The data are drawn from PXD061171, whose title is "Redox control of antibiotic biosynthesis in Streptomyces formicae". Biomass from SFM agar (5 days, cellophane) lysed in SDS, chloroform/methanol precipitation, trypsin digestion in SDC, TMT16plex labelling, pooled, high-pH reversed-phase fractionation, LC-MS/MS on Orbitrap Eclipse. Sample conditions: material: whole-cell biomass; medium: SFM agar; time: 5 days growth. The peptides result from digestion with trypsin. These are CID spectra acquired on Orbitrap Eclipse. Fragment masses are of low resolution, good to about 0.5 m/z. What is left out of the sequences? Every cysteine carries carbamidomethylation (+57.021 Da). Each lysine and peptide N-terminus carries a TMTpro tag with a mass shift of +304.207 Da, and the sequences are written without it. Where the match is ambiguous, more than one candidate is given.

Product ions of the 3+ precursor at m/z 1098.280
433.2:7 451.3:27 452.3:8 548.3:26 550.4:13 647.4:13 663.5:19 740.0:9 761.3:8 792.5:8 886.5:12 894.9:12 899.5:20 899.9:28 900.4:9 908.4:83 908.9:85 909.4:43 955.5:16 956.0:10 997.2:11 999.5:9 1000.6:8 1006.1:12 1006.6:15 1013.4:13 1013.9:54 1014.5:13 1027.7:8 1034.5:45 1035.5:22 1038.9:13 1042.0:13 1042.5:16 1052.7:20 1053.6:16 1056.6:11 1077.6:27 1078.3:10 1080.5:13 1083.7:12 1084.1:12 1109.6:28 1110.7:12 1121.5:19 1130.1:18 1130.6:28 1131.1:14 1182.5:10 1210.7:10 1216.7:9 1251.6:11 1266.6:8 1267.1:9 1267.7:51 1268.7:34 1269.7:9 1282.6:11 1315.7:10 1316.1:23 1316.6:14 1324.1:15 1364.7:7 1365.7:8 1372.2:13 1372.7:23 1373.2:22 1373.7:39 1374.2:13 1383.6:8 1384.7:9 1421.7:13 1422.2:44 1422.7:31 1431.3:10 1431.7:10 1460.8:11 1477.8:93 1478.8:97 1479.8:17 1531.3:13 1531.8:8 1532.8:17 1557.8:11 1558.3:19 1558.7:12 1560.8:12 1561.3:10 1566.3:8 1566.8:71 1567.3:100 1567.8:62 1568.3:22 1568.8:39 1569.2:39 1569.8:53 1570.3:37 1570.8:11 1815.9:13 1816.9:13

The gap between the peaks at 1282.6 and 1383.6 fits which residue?
The spacing comes out at 101.0. That corresponds to threonine (T), residue mass 101.0.

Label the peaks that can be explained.
y1 451.3 | y1 13C 452.3 | b2 548.3 | y2 550.4 | b3 647.4 | y3 663.5 | b4 761.3 | y4 792.5 | b11-H2O^2 899.5 | b11^2 908.9 | y5 955.5 | y12^2 956.0 | y13^2 1006.1 | b13^2 1013.9 | b7 1034.5 | b7 13C 1035.5 | b14^2 1042.5 | y6 1052.7 | y6 13C 1053.6 | y14^2 1056.6 | b15-H2O^2 1083.7 | y7 1109.6 | y7 13C 1110.7 | y15^2 1130.6 | y8 1210.7 | y17^2 1216.7 | b18^2 1251.6 | y18^2 1266.6 | y9 1267.7 | y9 13C 1268.7 | b9 1282.6 | b19^2 1316.1 | b20^2 1372.7 | y20^2 1373.7 | b10 1383.6 | b21^2 1422.2 | y11-NH3 1460.8 | y11 1477.8 | y11 13C 1478.8 | b11 1815.9 | b11 13C 1816.9

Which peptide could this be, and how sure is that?
1. QDVNTGDFTTKPIGTGPYELVK (0.99)